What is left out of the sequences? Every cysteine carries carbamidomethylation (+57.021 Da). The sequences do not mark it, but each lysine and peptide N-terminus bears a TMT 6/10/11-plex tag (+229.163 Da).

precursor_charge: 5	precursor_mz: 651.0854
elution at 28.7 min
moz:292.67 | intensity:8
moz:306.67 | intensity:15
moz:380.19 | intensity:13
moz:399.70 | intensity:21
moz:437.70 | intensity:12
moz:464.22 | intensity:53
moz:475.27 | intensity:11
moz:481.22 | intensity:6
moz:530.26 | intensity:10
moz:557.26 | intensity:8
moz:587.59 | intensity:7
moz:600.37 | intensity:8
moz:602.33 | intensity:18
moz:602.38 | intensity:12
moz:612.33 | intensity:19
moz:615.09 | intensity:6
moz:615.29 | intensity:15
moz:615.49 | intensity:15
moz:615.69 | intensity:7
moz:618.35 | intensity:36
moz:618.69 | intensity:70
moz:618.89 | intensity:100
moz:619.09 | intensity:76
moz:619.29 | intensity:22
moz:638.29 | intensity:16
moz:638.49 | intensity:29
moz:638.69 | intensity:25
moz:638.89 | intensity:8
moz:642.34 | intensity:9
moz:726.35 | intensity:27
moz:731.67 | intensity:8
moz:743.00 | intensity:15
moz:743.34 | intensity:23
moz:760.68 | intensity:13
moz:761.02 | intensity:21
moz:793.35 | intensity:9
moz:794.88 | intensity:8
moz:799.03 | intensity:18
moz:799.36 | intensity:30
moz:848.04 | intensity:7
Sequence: GTSHM(+15.99)DSSSNQTSHGVIS(+79.97)ADEGRGEHSR, 80%
Precursor neutral mass: 3250.391 Da
Peak labels: y7++ 399.70, y8++ 464.22, y10++ 557.26, y22+++ 793.35, b3 475.27, b4 612.33, b4++ 306.67, b5++ 380.19, b6++ 437.70, b7++ 481.22, y14-H3PO4++ 726.35, y15-H3PO4++ 794.88, precursor-CH4SO^5 638.29, precursor-CH4SO^5 iso1 638.49, precursor-CH4SO^5 iso2 638.69, precursor-CH4SO^5 iso3 638.89

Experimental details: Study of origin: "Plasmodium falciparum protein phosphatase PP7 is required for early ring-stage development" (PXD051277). This sample is of Plasmodium falciparum 3D7 origin. Sample conditions: strain: 3D7 DiCre PP7-HA:loxP; material: schizonts (saponin-lysed parasite pellet); medium: RPMI 1640 with Albumax II in human erythrocytes; extract: SMOAC phosphopeptide enrichment, basic reversed-phase fractionation; tmt channels: vehicle (DMSO) vs rapamycin-induced PP7 disruption, 5 each; fraction: fraction 4. Proteins were proteolysed with trypsin. Which instrument and fragmentation? Orbitrap Eclipse and CID.